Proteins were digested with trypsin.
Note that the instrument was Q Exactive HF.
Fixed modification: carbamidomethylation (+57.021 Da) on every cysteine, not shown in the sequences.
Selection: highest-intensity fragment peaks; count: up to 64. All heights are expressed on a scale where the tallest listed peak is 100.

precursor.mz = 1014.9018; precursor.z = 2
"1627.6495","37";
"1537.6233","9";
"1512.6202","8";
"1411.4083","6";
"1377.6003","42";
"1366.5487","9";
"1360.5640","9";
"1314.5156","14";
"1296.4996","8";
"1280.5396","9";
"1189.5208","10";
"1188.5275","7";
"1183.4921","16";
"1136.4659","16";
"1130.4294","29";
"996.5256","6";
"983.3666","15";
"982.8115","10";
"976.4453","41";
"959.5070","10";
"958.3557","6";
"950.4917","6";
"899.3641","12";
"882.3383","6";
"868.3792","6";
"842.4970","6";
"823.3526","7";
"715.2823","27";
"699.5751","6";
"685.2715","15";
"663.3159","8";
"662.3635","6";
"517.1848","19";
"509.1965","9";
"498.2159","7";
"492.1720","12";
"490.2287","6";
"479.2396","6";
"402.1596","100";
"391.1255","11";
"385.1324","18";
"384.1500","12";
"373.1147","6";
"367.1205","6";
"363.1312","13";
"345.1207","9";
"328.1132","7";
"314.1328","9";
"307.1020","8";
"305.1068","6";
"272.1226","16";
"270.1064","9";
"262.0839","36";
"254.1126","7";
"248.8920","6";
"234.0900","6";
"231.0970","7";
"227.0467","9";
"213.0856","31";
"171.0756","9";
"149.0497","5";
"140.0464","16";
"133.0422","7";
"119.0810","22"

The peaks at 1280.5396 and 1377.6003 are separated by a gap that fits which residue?
gap=97.0607; residue=proline (P); residue mass=97.0528

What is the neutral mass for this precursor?
2027.789 Da, which is the difference m/z − 1.00728 multiplied by 2.

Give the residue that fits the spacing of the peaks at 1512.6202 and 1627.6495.
They sit 115.0293 apart, and that matches aspartate (D) (residue mass 115.0269).

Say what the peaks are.
133.0422 = imm C(cam), 213.0856 = int(DP), 231.0970 = int(TE), 234.0900 = a2, 262.0839 = b2, 270.1064 = int(PDG), 305.1068 = y3, 314.1328 = int(PTD), 328.1132 = int(DPD), 345.1207 = b3-H2O, 363.1312 = b3, 373.1147 = int(CTE-H2O), 384.1500 = y4-H2O, 385.1324 = y4-NH3, 391.1255 = int(CTE), 402.1596 = y4, 479.2396 = int(PPHF), 492.1720 = b4, 498.2159 = int(PSPTD), 517.1848 = y5, 663.3159 = int(PPHFPS), 715.2823 = y7, 882.3383 = y9-NH3, 899.3641 = y9, 983.3666 = b8, 1130.4294 = b9, 1183.4921 = y11, 1280.5396 = y12, 1296.4996 = b11-H2O, 1314.5156 = b11, 1360.5640 = y13-NH3, 1377.6003 = y13, 1512.6202 = b13, 1537.6233 = y14, 1627.6495 = b14

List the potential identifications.
TCTECPPHFPSPTDPDGN - 99%

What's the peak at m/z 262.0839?
That peak, m/z 262.0839, is b2: the first 2 residues (TC), charge 1+.

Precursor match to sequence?
Using the theoretical m/z of 1014.9067, one obtains an error of -4.9 ppm.

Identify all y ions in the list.
y3, y4, y5, y7, y9, y11, y12, y13 and y14.